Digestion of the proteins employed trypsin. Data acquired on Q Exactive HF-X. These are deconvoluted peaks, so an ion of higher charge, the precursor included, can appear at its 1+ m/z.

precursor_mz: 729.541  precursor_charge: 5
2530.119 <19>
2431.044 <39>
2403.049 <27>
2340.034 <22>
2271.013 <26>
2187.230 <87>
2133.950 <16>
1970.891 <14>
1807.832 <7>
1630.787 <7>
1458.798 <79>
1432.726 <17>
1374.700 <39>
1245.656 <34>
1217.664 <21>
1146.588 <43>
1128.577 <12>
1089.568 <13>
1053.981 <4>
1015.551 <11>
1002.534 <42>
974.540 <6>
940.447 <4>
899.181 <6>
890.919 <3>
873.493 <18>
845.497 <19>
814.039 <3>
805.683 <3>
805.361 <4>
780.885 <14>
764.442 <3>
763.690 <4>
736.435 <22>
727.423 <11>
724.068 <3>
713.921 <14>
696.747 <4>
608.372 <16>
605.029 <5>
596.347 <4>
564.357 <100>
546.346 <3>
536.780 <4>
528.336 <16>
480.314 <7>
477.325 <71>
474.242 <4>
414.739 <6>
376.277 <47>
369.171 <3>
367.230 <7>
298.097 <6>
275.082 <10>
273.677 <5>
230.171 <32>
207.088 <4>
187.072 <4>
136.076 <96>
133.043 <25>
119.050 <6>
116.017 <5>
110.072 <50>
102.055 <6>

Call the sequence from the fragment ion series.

For precursor m/z 729.541 and charge 5+: neutral mass 3642.669 Da.

y ions, from the C-terminus, starting at water plus a proton (19.018):
y1 376.277: +357.259 = K(+229.16)
y2 477.325: +101.048 = T
y3 564.357: +87.032 = S
y4 727.423: +163.066 = Y
From the final y ion to the full peptide (MH+): 2916.25 = a gap, left open

b ladder from the N-terminus, baseline proton = 1.007:
b1 367.230: +366.223 = H with the terminal +229.16
b2 480.314: +113.084 = L/I
b3 608.372: +128.058 = Q
b4 736.435: +128.063 = Q
b5 873.493: +137.058 = H
b6 1002.534: +129.041 = E
b7 1089.568: +87.034 = S
b8 1146.588: +57.020 = G
b9 1245.656: +99.068 = V
b10 1374.700: +129.044 = E
b 1807.832: +433.132 = a gap, left open
b 1970.891: +163.059 = Y
b 2133.950: +163.059 = Y
b 2271.013: +137.063 = H
b 2431.044: +160.031 = C(+57.02)
b 2530.119: +99.075 = V

The complement of y 727.423 lies 387.14 from b 2530.119: a gap, left open

Together the steps give (+229.16)-HLQQHESGVE[gap 433.132]YYHC(+57.02)V[gap 387.14]YSTK(+229.16), with each open stretch written as its mass. Leu and Ile weigh the same, so both are written L.

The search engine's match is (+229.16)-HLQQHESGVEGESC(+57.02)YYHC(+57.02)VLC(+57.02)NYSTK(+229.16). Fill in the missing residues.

433.132: GESC(+57.02), 433.127 by calculation
387.14: LC(+57.02)N, 387.158 by calculation
The peptide's calculated mass is 3642.670 Da.

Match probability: 99%
Labelled peaks: y1 (376.277), y2 (477.325), y3 (564.357), y4 (727.423), b1 (367.230), b2 (480.314), b3 (608.372), b4 (736.435), b5 (873.493), b6 (1002.534), b7 (1089.568), b8 (1146.588), b9 (1245.656), b10 (1374.700), b12++ (780.885), b14 (1807.832), b15 (1970.891), b16 (2133.950), b17 (2271.013), b18 (2431.044), b19 (2530.119), y3-H2O (546.346), y3-H2O++ (273.677), b8-H2O (1128.577), a5 (845.497), a6 (974.540), a9 (1217.664), a18 (2403.049), internal EG (187.072), internal C(+57.02)N (275.082), internal HC(+57.02) (298.097), E immonium (102.055), H immonium (110.072), C(cam) immonium (133.043), Y immonium (136.076), whole tag (230.171)